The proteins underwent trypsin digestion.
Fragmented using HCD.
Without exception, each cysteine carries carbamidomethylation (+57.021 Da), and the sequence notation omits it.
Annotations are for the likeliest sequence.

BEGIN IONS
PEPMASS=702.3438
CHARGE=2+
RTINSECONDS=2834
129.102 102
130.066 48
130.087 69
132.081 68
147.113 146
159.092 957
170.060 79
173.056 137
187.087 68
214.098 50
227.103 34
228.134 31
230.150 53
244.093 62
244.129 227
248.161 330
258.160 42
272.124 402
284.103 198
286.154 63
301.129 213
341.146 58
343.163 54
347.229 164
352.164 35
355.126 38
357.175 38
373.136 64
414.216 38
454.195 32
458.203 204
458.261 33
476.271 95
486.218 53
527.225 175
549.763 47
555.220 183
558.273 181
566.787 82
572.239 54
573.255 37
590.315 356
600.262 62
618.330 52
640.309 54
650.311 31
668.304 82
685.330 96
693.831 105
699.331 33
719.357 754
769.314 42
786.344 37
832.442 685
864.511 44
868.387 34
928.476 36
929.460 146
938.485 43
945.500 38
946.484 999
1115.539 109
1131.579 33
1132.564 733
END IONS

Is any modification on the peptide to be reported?
Yes, the peptide bears deamidation on Q7.

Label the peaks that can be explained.
| m/z | ion |
|---|---|
| 147.113 | y_1+ +K |
| 248.161 | y_2+ +T |
| 347.229 | y_3+ +V |
| 476.271 | y_4+ +E |
| 590.315 | y_5+ +N |
| 719.357 | y_6+ +Q[Deamidated] |
| 832.442 | y_7+ +L |
| 946.484 | y_8+ +N |
| 1132.564 | y_9+ +W |
| 566.787 | y_9++ |
| 173.056 | b_2+ +DG |
| 272.124 | b_3+ +V |
| 458.203 | b_4+ +W |
| 685.330 | b_6+ +NL |
| 129.102 | y_1-H2O+ |
| 130.087 | y_1-NH3+ |
| 230.150 | y_2-H2O+ |
| 458.261 | y_4-H2O+ |
| 928.476 | y_8-H2O+ |
| 929.460 | y_8-NH3+ |
| 1115.539 | y_9-NH3+ |
| 558.273 | y_9-NH3++ |
| 555.220 | b_5-NH3+ |
| 668.304 | b_6-NH3+ |
| 244.129 | a_3+ |
| 693.831 | precursor-NH3++ |
| 228.134 | internal-NL |
| 244.093 | internal-Q[Deamidated]N |
| 258.160 | internal-VW-CO |
| 286.154 | internal-VW |
| 301.129 | internal-WN |
| 343.163 | internal-NEV |
| 355.126 | internal-Q[Deamidated]NE-H2O |
| 357.175 | internal-NLQ[Deamidated] |
| 373.136 | internal-Q[Deamidated]NE |
| 414.216 | internal-WNL |
| 486.218 | internal-LQ[Deamidated]NE |
| 159.092 | imm W |

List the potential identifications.
DGVWNLQ[Deamidated]NEVTK [confident, 98%]

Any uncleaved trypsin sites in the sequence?
No missed cleavages.

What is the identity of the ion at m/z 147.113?
The peak at m/z 147.113 is y_1+: the last residue (K), charge 1+.

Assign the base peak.
At m/z 946.484: y_8+, corresponding to the last 8 residues (NLQNEVTK), charge 1+.